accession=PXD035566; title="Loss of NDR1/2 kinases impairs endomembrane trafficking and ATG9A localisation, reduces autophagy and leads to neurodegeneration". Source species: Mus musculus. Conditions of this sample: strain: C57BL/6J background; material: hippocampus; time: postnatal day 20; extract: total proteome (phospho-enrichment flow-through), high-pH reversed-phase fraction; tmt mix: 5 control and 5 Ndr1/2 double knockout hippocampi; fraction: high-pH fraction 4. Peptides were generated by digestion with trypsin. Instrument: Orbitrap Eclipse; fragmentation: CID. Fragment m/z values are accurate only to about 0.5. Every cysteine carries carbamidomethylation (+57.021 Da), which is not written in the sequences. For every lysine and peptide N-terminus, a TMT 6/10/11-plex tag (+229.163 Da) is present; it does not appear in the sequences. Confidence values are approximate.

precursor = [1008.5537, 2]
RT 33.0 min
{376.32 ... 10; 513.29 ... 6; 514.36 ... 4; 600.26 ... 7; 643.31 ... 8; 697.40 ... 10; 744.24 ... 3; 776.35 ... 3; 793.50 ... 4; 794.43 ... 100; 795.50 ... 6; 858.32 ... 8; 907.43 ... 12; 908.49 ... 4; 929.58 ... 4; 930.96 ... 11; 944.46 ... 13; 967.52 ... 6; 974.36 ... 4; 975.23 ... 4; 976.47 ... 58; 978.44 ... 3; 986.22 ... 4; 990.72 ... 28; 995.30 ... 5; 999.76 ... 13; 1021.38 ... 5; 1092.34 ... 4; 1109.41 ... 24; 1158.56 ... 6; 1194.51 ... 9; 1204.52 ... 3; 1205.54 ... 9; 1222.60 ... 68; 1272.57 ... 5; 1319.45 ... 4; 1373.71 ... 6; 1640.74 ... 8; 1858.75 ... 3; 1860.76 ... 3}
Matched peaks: {"376.32": "y1 +K", "513.29": "y2 +H", "600.26": "y3 +S", "697.40": "y4 +P", "794.43": "y5 +P", "907.43": "y6 +L", "1021.38": "y7 +N", "1158.56": "y8 +H", "1272.57": "y9 +N", "1373.71": "y10 +T", "643.31": "b4", "744.24": "b5 +T", "858.32": "b6 +N", "995.30": "b7 +H", "1109.41": "b8 +N", "1222.60": "b9 +L", "1319.45": "b10 +P", "1640.74": "b13 +PSH", "776.35": "y5-H2O", "978.44": "b7-NH3", "1092.34": "b8-NH3", "1204.52": "b9-H2O", "1205.54": "b9-NH3", "967.52": "a7", "1194.51": "a9", "999.76": "prec-H2O^2", "795.50": "y5 isotope", "908.49": "y6 isotope"}
Proposed sequence: GNIETNHNLPPSHK (confident)
Formula: C82[13C]8H144N24[15N]2O26
Theoretical neutral mass: 2015.0954 Da
Matched intensity: 72%
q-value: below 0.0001
From protein: Isocitrate dehydrogenase [NAD] subunit gamma 1, mitochondrial (Idh3g, P70404)
Location: 116-129
Protein's organism: Mus musculus
Precursor neutral mass: 2015.093 Da